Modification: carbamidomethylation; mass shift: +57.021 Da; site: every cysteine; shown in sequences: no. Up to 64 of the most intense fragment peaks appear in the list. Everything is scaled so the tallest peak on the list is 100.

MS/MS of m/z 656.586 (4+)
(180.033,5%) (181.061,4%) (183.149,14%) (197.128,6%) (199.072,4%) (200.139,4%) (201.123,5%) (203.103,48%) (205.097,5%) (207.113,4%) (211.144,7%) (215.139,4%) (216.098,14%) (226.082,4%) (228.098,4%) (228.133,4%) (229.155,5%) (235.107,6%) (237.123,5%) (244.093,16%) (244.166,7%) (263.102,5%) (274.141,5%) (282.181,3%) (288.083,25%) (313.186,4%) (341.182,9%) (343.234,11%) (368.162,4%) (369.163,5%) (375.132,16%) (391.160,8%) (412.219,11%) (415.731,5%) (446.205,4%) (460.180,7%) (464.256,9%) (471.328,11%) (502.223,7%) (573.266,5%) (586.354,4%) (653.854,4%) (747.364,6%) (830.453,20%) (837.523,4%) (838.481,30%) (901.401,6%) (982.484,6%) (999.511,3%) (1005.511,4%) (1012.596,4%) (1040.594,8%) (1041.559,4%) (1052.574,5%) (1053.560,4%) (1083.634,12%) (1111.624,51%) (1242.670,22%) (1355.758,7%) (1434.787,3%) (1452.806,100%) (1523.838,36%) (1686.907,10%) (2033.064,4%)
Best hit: NEFSITGSTYAPIGEVQKDDKPVK [90%]
Molecular formula: C116H183N29O40; Theoretical neutral mass: 2622.3177 Da; Bonds covered: 11 of 23; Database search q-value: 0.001; Source protein: Sarcoplasmic/endoplasmic reticulum calcium ATPase 2 (Atp2a2, O55143); Residues: 380-403; Species: Mus musculus; Measured neutral mass: 2622.315 Da; Order taken from the database: N1-E2, S4-I5, T6-T9, G14-D19, P22-K24
Matched peaks: 343.234: y3; 471.328: y4; 586.354: y5; 1242.670: y11; 1355.758: y12; 1452.806: y13; 1523.838: y14; 1686.907: y15; 2033.064: y19; 244.093: b2; 391.160: b3; 229.155: y2-NH3; 1434.787: y13-H2O; 226.082: b2-H2O; 460.180: b4-H2O; 573.266: b5-H2O; 216.098: a2; 282.181: API internal; 341.182: DKP internal

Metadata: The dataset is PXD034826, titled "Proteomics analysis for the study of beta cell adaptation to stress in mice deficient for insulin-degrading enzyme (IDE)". Sample species: Mus musculus. Sample conditions: strain: NOD; material: pancreatic islets. Protein cleavage by trypsin. Instrument used: timsTOF. The software merged each recognised isotope cluster into one peak at charge 1.